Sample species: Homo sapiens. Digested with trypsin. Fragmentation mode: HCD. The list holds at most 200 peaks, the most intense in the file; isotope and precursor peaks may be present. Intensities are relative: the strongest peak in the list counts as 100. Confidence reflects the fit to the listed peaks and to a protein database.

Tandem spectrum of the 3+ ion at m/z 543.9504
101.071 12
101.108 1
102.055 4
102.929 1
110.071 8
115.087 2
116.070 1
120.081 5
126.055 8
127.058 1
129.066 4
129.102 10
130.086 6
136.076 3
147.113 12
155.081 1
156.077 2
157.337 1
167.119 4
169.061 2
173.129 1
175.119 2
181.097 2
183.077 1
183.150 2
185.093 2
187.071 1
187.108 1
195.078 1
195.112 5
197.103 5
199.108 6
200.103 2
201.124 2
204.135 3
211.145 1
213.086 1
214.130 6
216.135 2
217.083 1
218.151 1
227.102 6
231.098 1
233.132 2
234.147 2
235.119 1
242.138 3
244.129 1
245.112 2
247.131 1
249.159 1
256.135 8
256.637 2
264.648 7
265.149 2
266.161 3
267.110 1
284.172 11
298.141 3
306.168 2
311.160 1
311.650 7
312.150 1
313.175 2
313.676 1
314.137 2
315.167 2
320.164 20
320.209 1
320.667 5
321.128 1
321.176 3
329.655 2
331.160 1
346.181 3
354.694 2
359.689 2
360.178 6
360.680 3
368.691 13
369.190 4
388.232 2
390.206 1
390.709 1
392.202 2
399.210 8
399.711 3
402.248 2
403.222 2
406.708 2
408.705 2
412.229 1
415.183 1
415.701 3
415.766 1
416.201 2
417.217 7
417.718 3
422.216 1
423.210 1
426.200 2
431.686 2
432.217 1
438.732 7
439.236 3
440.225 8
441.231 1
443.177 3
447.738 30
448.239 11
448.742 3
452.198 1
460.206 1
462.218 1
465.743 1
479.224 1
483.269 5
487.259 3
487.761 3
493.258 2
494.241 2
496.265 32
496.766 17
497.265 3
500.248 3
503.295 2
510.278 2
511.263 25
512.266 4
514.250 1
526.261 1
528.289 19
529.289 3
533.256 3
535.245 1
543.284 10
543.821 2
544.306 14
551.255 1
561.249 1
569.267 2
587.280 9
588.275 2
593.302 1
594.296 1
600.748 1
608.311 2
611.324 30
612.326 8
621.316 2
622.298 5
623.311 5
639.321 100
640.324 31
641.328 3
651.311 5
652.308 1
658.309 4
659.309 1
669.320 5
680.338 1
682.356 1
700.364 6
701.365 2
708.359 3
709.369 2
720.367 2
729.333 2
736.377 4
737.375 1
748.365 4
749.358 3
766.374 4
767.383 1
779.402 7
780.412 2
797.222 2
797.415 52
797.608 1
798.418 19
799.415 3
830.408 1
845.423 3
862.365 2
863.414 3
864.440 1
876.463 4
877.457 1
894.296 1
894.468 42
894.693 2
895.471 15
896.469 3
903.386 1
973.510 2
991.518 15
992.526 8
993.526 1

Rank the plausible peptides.
1. GRPEAQPPPLSSEHK - firm, 99%

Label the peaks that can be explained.
b6 = 639.321 | y7 = 797.415 | y8 = 894.468 | y9^2+ = 496.265 | b6 iso1 = 640.324 | a6 = 611.324 | y8^2+ = 447.738 | b5 = 511.263 | b6^2+ = 320.164 | y7 iso1 = 798.418 | y9^2+ iso1 = 496.766 | y9 = 991.518 | y8 iso1 = 895.471 | b7^2+ = 368.691 | immonium Q = 101.071 | y1 = 147.113 | y8^2+ iso1 = 448.239 | y2 = 284.172 | y1-H2O = 129.102 | y5 = 587.280 | b5^2+ = 256.135 | y9 iso1 = 992.526 | immonium H = 110.071 | b4 = 440.225 | a6 iso1 = 612.326 | y7^2+ = 399.210 | b8^2+ = 417.217 | y8-H2O^2+ = 438.732 | y7-H2O = 779.402 | b6-NH3^2+ = 311.650 | y6 = 700.364 | internal PE = 227.102 | b2 = 214.130 | b7-NH3^2+ = 360.178 | y1-NH3 = 130.086 | internal PE-CO = 199.108 | internal PP = 195.112 | b6^2+ iso1 = 320.667 | internal PLSSEH = 651.311 | b2-NH3 = 197.103 | b6-NH3 = 622.298 | a5 = 483.269 | y8-H2O = 876.463 | internal PP-CO = 167.119 | b5 iso1 = 512.266 | b7^2+ iso1 = 369.190 | immonium E = 102.055 | b7 = 736.377 | y2-H2O = 266.161 | b8^2+ iso1 = 417.718 | b7-NH3^2+ iso1 = 360.680 | y9-H2O^2+ = 487.259 | b6 iso2 = 641.328 | y4 = 500.248 | y8^2+ iso2 = 448.742 | y9^2+ iso2 = 497.265 | y9-H2O^2+ iso1 = 487.761 | y7^2+ iso1 = 399.711 | internal PEA = 298.141 | y8 iso2 = 896.469 | y7 iso2 = 799.415 | y8-H2O^2+ iso1 = 439.236 | y6 iso1 = 701.365 | b5^2+ iso1 = 256.637 | y7-H2O iso1 = 780.412 | internal PEAQ = 426.200 | internal AQ = 200.103 | internal PL-CO = 183.150 | b8-NH3^2+ = 408.705 | y9-H2O = 973.510 | b7-H2O^2+ = 359.689 | y5-H2O = 569.267 | internal LS = 201.124 | b6-H2O = 621.316 | b5-NH3 = 494.241 | b6-NH3^2+ iso1 = 312.150 | y7-H2O^2+ = 390.206 | internal LS-CO = 173.129 | b4 iso1 = 441.231 | internal PLSSEH iso1 = 652.308 | internal PLSSE = 514.250 | y6-H2O = 682.356 | y9 iso2 = 993.526 | a4 = 412.229 | internal EH = 267.110 | b9^2+ = 465.743 | internal PL = 211.145 | b7 iso1 = 737.375 | immonium K = 101.108 | b5-H2O^2+ = 247.131 | y7-H2O^2+ iso1 = 390.709 | b4-H2O = 422.216 | internal SE = 217.083 | b6-H2O^2+ = 311.160

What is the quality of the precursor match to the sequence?
Theory gives m/z 543.9496; the error is then +1.4 ppm.